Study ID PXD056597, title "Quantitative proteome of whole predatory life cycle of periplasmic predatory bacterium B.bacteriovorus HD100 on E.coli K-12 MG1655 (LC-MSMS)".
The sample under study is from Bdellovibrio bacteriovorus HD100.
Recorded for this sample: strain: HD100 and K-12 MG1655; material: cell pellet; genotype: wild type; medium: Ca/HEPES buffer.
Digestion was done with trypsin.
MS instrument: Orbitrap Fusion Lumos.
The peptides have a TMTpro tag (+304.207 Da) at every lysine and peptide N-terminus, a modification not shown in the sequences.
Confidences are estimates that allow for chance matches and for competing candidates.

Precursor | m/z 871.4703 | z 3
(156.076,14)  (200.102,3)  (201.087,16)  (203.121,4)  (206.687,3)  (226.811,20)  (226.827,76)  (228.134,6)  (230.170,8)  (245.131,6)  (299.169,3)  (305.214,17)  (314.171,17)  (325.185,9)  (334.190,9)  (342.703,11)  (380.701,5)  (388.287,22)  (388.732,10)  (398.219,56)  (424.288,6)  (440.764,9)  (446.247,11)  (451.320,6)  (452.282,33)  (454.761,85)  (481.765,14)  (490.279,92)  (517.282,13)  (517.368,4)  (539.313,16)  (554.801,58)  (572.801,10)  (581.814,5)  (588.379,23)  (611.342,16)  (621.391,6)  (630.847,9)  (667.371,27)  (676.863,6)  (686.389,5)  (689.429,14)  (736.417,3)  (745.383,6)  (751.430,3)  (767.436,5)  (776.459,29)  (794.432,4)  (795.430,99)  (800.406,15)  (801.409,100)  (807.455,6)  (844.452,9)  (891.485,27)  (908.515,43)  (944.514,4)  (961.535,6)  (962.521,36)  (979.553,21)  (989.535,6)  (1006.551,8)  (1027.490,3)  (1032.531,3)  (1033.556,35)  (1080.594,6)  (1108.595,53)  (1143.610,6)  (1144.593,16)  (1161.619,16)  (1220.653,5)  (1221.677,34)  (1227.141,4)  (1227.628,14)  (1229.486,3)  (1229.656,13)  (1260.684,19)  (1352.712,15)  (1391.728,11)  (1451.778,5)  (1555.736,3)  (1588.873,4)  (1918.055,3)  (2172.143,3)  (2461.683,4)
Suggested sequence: FSQQIAELMVQAADSTKH - high, 99%
Modifications: only the fixed ones | Formula: C102[13C]14H188N26[15N]4O35S | Monoisotopic mass: 2611.3925 Da | Error: -1.3 ppm | Explained intensity: 52% | Bond coverage: 17 of 17 | Organism: Bdellovibrio bacteriovorus | Precursor neutral mass: 2611.389 Da
Peaks accounted for:
m/z 156.076: y1
m/z 200.102: internal-QA
m/z 201.087: internal-AE
m/z 228.134: internal-VQ
m/z 245.131: internal-LM
m/z 299.169: internal-VQA
m/z 305.214: intact tag
m/z 314.171: internal-IAE
m/z 388.732: y4 2+
m/z 424.288: a1
m/z 446.247: y5 2+
m/z 452.282: b1
m/z 481.765: y6 2+
m/z 517.282: y7 2+
m/z 539.313: b2
m/z 572.801: y8-NH3 2+
m/z 588.379: y2
m/z 621.391: internal-STK
m/z 630.847: y9 2+
m/z 667.371: b3
m/z 689.429: y3
m/z 736.417: internal-DSTK
m/z 767.436: a4
m/z 776.459: y4
m/z 795.430: b4
m/z 891.485: y5
m/z 908.515: b5
m/z 944.514: y6-H2O
m/z 961.535: b6-H2O
m/z 962.521: y6
m/z 979.553: b6
m/z 1033.556: y7
m/z 1080.594: a7
m/z 1108.595: b7
m/z 1143.610: y8-H2O
m/z 1144.593: y8-NH3
m/z 1161.619: y8
m/z 1220.653: b17-NH3 2+
m/z 1221.677: b8
m/z 1260.684: y9
m/z 1352.712: b9
m/z 1391.728: y10
m/z 1451.778: b10